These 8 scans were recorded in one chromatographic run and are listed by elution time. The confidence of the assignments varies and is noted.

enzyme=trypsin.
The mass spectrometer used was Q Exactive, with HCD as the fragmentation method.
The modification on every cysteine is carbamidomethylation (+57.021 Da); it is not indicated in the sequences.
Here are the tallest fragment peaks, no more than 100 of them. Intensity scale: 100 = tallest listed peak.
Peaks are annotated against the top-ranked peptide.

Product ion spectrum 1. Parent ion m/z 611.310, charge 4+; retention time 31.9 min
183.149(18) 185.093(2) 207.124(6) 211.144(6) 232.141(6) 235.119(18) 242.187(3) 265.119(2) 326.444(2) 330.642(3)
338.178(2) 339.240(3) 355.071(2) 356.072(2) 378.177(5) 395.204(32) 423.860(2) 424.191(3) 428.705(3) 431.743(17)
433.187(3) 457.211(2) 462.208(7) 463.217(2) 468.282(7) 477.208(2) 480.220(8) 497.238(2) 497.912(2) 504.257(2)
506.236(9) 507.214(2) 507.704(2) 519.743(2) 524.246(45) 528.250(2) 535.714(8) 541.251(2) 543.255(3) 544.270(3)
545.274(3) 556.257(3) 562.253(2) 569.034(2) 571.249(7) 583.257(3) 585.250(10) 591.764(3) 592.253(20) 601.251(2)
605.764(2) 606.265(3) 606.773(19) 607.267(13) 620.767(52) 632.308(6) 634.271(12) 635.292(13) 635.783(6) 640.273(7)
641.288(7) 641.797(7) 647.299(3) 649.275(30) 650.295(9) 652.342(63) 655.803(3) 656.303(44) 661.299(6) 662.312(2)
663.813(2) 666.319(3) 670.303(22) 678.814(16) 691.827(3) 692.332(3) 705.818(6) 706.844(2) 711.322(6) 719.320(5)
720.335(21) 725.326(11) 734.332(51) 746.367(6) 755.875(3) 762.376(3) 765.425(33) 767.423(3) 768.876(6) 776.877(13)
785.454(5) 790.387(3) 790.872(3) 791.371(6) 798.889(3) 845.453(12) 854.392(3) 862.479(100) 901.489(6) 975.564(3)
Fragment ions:
232.141 y2+
395.204 y3+
524.246 y4+
652.342 y5+
765.425 y6+
862.479 y7+
431.743 y7++
975.564 y8+
706.844 y12++
798.889 y14++
592.253 b12++
620.767 b13++
670.303 b14++
734.332 b15++
790.872 b16++
378.177 y3-NH3+
506.236 y4-H2O+
845.453 y7-NH3+
746.367 y13-H2O++
583.257 b12-H2O++
661.299 b14-H2O++
725.326 b15-H2O++
183.149 internal-IP-CO
185.093 internal-SP
207.124 internal-PH-CO
211.144 internal-IP
235.119 internal-PH
242.187 internal-LK
339.240 internal-PLK
468.282 internal-PLKE
480.220 internal-PHSAS
791.371 b16++ iso1
Top candidate: GIPHSASPVSPDGVQIPLKEYGR plus a calcium ion in place of two protons (+37.947 Da), site not determined
Assignment confidence: 0.90
Neutral mass: 2441.211 Da

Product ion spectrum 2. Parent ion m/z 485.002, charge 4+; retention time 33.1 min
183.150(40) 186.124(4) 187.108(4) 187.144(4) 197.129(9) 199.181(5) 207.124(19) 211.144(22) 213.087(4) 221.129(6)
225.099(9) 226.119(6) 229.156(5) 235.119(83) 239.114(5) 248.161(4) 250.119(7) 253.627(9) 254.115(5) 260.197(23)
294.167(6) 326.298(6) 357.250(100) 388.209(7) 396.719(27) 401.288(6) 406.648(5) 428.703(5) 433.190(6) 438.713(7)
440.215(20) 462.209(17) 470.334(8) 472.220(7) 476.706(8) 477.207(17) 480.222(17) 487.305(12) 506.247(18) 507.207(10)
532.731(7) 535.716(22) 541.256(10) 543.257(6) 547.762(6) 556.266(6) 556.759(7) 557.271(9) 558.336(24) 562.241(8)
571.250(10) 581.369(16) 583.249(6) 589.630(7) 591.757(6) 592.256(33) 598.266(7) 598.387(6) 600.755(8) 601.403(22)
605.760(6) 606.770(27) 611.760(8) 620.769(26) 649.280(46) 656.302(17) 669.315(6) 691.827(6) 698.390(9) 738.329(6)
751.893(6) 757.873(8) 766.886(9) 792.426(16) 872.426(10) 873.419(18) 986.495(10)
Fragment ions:
260.197 y2+
357.250 y3+
470.334 y4+
598.387 y5+
766.886 y15++
589.630 y17+++
592.256 b12++
620.769 b13++
581.369 y5-NH3+
986.495 y9-H2O+
757.873 y15-H2O++
583.249 b12-H2O++
611.760 b13-H2O++
480.222 internal-PHSAS
Top candidate: GIPHSASPVSPDGVQIPLK, carrying a calcium ion in place of two protons (+37.947 Da) at an undetermined site
Assignment confidence: 0.90
Neutral mass: 1935.979 Da

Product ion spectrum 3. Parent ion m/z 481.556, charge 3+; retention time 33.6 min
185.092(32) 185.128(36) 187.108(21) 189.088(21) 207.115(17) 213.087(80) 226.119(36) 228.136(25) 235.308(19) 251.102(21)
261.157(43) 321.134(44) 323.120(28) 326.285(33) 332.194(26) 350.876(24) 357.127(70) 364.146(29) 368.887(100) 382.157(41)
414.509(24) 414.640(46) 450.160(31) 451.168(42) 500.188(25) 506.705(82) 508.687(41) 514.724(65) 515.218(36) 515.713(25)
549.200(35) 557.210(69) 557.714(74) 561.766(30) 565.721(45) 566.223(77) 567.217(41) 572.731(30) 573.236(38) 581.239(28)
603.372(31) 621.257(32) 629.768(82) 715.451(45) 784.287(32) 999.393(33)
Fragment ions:
261.157 y2+
332.194 y3+
581.239 y10++
629.768 y11++
185.128 b2+
784.287 b7+
572.731 y10-NH3++
621.257 y11-NH3++
573.236 y10-NH3++ iso1
Top candidate: LAPDYDALDVANK plus a calcium ion in place of two protons (+37.947 Da), site not determined
Assignment confidence: 0.40
Other contenders: another sequence or form 0.60
Neutral mass: 1441.646 Da

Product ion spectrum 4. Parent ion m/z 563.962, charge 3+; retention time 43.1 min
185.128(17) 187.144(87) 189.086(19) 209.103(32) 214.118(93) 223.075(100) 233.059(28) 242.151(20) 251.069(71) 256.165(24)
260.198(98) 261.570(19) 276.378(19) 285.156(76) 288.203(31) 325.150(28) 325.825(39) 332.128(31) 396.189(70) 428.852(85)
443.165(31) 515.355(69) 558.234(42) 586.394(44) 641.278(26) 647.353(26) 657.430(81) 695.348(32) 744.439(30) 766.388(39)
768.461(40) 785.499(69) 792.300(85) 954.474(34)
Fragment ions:
260.198 y2+
187.144 y3++
515.355 y5+
586.394 y6+
657.430 y7+
785.499 y8+
251.069 b2+
558.234 b5+
792.300 b7+
768.461 y8-NH3+
233.059 b2-H2O+
332.128 b3-H2O+
223.075 a2+
185.128 internal-AL
209.103 internal-AH
214.118 internal-AAA
242.151 internal-LQ
256.165 internal-AAL
285.156 internal-AAAA
Top candidate: M[+31.9898]SVAHM[+15.9949]SLQAAAALLK
Assignment confidence: 0.90
PTMs: dioxidation on M1 and oxidation on M6; Cleavages seen: 9 of 15; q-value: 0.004; Neutral mass: 1688.864 Da; Order not fixed by the main ion series: M1-S2, V3-H5, M6-S7, L15-K16

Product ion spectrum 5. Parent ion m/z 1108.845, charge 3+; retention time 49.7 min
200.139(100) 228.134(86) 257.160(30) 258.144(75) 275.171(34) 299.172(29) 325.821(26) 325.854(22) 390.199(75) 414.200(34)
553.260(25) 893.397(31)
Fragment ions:
275.171 y2+
390.199 y3+
553.260 y4+
893.397 y8+
228.134 b2+
299.172 b3+
414.200 b4+
257.160 y2-H2O+
258.144 y2-NH3+
200.139 a2+
Top candidate: NLADFMAQYPATNVEVAGHTDSVGPDAYN[+0.9840]QK
Assignment confidence: 0.60
Other contenders: another sequence or form 0.40
Neutral mass: 3323.513 Da

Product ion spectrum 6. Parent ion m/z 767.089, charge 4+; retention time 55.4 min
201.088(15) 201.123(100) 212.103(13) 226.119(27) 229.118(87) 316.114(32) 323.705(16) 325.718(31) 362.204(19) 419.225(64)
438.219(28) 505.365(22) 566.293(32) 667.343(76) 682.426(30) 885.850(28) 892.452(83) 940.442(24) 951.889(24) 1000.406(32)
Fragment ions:
362.204 y4+
419.225 y5+
566.293 y6+
667.343 y7+
229.118 b2+
201.123 a2+
201.088 internal-EA
316.114 internal-AED
Top candidate: VEAEDVGVYYCM[+15.9949]QQ[+0.9840]REYPYTFGGGTK picked at isotope +1
Assignment confidence: 0.20
Other contenders: VEAEDVGVYYCM[+15.9949]Q[+0.9840]QREYPYTFGGGTK picked at isotope +1 0.20; VEAEDVGVYYCM[+15.9949]QQREYPYTFGGGTK picked at isotope +2 0.15; another sequence or form 0.45
Neutral mass: 3064.327 Da (M+1 peak)

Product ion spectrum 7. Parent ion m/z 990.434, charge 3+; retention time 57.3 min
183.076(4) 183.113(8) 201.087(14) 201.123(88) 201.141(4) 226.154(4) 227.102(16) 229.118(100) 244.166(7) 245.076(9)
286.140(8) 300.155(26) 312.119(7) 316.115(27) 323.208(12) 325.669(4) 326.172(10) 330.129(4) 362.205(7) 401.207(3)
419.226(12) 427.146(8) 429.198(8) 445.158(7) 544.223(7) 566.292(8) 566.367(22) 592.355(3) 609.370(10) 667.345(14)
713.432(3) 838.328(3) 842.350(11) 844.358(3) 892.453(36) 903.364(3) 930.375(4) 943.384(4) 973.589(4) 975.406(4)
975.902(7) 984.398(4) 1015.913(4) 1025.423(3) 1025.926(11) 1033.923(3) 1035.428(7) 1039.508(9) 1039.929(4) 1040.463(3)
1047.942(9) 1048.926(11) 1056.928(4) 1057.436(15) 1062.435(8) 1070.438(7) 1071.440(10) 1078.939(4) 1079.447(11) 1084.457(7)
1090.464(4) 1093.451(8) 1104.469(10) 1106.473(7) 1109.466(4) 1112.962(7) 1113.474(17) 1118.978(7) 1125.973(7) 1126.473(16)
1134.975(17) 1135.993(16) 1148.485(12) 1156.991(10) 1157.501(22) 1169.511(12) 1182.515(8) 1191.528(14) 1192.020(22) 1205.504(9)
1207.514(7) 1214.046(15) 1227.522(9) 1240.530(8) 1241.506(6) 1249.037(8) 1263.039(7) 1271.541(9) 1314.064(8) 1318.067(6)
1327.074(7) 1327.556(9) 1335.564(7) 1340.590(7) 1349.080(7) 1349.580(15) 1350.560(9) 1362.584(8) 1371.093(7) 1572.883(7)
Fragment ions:
362.205 y4+
419.226 y5+
566.292 y6+
667.345 y7+
1335.564 y23++
1371.093 y24++
229.118 b2+
300.155 b3+
429.198 b4+
544.223 b5+
401.207 y5-H2O+
1327.074 y23-NH3++
1362.584 y24-NH3++
201.123 a2+
312.119 internal-EAE-H2O
316.115 internal-AED
330.129 internal-EAE
445.158 internal-EAED
Top candidate: VEAEDVGVYYCAHNLELPY[+79.9663]TFGGGTK
Assignment confidence: 0.30
Other contenders: VEAEDVGVY[+79.9663]YCAHNLELPYTFGGGTK 0.25; VEAEDVGVYY[+79.9663]CAHNLELPYTFGGGTK 0.15; another sequence or form 0.30
Neutral mass: 2968.280 Da

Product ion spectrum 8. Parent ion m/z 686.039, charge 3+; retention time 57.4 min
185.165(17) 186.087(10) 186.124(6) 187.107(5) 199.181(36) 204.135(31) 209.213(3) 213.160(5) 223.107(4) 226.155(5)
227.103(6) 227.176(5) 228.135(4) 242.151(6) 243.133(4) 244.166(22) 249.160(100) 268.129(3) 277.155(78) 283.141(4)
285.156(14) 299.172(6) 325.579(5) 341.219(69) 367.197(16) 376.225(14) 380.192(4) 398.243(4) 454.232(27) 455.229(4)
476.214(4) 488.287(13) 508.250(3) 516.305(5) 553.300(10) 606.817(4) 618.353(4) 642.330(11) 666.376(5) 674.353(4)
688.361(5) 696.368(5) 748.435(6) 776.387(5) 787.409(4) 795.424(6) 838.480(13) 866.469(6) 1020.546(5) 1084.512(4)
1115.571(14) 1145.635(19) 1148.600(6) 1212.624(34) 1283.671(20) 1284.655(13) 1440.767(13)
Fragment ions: none
Top candidate: no reliable match
Neutral mass: 2055.095 Da